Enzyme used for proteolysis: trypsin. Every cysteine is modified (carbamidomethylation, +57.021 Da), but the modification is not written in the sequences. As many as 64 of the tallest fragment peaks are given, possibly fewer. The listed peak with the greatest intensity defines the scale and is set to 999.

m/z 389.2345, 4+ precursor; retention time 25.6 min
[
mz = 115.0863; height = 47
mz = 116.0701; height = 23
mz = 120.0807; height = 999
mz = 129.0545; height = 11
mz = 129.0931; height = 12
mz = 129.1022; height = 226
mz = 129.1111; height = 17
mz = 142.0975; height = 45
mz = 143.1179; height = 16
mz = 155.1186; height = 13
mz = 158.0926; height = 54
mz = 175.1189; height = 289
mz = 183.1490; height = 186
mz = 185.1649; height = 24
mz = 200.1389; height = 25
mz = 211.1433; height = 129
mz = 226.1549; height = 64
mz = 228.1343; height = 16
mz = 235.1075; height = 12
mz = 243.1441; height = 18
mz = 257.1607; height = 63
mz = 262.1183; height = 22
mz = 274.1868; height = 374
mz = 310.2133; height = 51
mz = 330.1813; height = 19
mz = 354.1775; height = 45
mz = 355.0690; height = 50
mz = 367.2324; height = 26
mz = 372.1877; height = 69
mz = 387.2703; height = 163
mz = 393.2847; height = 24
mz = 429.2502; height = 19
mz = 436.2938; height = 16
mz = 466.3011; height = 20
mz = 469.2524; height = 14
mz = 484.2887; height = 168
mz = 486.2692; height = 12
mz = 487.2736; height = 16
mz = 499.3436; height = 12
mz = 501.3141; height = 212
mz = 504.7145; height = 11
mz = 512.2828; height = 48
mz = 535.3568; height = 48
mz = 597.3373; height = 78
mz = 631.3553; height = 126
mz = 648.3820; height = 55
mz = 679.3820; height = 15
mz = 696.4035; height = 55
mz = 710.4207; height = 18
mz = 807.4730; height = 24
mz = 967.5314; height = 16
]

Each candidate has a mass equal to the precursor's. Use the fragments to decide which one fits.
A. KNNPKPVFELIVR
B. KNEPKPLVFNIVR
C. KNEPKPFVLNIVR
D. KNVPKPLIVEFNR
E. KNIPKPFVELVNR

The peptide is KNEPKPLVFNIVR (B). b and y ions with a match: 5 for A, 9 for B, 7 for C, 2 for D and 4 for E.

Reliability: 99%
Peaks accounted for:
mz,ion
120.0807,immonium F
158.0926,y1-NH3+
175.1189,y1+
183.1490,int. PL-CO
200.1389,int. NI-CO
211.1433,int. PL
226.1549,int. PK
228.1343,int. NI
243.1441,b2+
257.1607,y2-NH3+
262.1183,int. FN
274.1868,y2+
310.2133,int. PLV
354.1775,b3-H2O+
372.1877,b3+
387.2703,y3+
436.2938,int. PKPL
484.2887,y4-NH3+
501.3141,y4+
535.3568,int. PKPLV
597.3373,b5+
631.3553,y5-NH3+
648.3820,y5+
807.4730,b7+